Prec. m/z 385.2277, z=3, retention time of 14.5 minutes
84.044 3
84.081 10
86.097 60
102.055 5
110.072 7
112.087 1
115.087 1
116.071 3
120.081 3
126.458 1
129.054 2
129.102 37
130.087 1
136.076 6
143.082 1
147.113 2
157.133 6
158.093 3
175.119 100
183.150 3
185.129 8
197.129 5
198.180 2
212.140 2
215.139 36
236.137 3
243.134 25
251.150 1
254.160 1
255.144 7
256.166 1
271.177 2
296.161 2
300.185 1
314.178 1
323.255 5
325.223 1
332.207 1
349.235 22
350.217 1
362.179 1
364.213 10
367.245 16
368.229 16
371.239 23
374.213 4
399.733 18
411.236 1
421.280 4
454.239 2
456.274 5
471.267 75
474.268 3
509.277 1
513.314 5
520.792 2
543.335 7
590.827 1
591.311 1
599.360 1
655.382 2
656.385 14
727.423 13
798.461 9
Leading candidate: LEIAAGKPGAAR - 99%
Modifications: none; Precursor error: -0.2 ppm; Species: Sordaria macrospora; Neutral mass: 1152.661 Da
Peak labels:
84.044 3 Imm-E-H2O
84.081 10 Imm-K-NH3
86.097 60 Imm-L/I
102.055 5 Imm-E
110.072 7 ?
112.087 1 Imm-R-NH3
115.087 1 internal-AA-CO
116.071 3 ?
120.081 3 ?
126.458 1 ?
129.054 2 ?
129.102 37 ?
130.087 1 ?
136.076 6 ?
143.082 1 internal-AA
147.113 2 ?
157.133 6 internal-IA-CO
158.093 3 y1-NH3
175.119 100 y1
183.150 3 ?
185.129 8 internal-IA
197.129 5 ?
198.180 2 ?
212.140 2 ?
215.139 36 a2
236.137 3 y5++
243.134 25 b2
251.150 1 ?
254.160 1 ?
255.144 7 ?
256.166 1 internal-IAA
271.177 2 ?
296.161 2 ?
300.185 1 y6++
314.178 1 ?
323.255 5 ?
325.223 1 ?
332.207 1 ?
349.235 22 ?
350.217 1 ?
362.179 1 ?
364.213 10 y8++
367.245 16 ?
368.229 16 ?
371.239 23 ?
374.213 4 y4
399.733 18 y9++
411.236 1 ?
421.280 4 ?
454.239 2 y5-NH3
456.274 5 y10++
471.267 75 y5
474.268 3 ?
509.277 1 ?
513.314 5 ?
520.792 2 y11++
543.335 7 ?
590.827 1 ?
591.311 1 ?
599.360 1 y6
655.382 2 ?
656.385 14 y7
727.423 13 y8
798.461 9 y9

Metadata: Sample species: Sordaria macrospora. Protease: trypsin.